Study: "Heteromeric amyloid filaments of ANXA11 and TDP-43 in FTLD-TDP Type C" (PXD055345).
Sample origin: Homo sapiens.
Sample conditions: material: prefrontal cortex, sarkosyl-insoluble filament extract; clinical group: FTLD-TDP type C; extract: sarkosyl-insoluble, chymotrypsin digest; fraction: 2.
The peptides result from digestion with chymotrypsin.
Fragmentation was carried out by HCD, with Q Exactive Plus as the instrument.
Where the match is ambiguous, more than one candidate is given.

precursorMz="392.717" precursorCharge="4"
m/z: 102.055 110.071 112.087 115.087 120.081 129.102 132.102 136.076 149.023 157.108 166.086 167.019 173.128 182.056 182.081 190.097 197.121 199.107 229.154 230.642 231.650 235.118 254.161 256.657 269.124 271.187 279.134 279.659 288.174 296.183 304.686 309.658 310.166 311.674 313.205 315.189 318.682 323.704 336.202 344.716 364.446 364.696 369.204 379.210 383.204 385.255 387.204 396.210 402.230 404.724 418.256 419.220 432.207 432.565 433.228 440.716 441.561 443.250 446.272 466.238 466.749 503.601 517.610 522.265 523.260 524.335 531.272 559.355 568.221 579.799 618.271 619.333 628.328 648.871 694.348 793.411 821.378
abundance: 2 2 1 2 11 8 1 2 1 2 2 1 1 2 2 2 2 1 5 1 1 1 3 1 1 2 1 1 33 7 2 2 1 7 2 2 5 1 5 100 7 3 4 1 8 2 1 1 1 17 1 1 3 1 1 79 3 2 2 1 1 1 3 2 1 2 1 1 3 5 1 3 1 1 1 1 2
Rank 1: RRPPEEDFRRPL - 0.99
PTMs: none
Elemental formula: C68H110N24O19
Theoretical neutral mass: 1566.8379 Da
Bond coverage: 9 of 11
Protein match: RNA-binding protein 12B (RBM12B, Q8IXT5)
Residues: 676-687
Order not fixed by the main ion series: F8-R9
Explained peaks: y1 = 132.10, y2 = 229.15, y3 = 385.26, y5++ = 344.72, y6++ = 402.23, y7++ = 466.75, y8++ = 531.27, y9++ = 579.80, y10++ = 628.33, y10+++ = 419.22, b2++ = 157.11, b4++ = 254.16, b5++ = 318.68, b6++ = 383.20, b7++ = 440.72, y4-NH3 = 524.34, y5-NH3++ = 336.20, y8-H2O++ = 522.27, b2-NH3 = 296.18, b3-NH3++ = 197.12, b5-NH3 = 619.33, b5-NH3++ = 310.17, b7-NH3++ = 432.21, internal-PPEED = 568.22, E immonium = 102.06, R-NH3 immonium = 112.09, F immonium = 120.08